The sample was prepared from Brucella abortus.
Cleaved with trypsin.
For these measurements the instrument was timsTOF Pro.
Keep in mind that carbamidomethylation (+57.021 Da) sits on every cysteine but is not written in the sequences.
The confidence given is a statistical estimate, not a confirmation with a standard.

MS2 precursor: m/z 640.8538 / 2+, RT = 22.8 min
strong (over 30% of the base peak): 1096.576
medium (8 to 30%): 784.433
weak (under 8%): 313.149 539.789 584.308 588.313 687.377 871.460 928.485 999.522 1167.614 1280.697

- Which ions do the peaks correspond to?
  313.15 -> int(PAGS); 539.79 -> y11-18^2; 584.31 -> y12^2; 588.31 -> y5; 687.38 -> y6; 784.43 -> y7; 871.46 -> y8; 928.49 -> y9; 999.52 -> y10; 1096.58 -> y11; 1167.61 -> y12; 1280.70 -> parent

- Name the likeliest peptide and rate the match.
  IAPAGSPVNEGLR
How sure: 99%
Close rivals: none in contention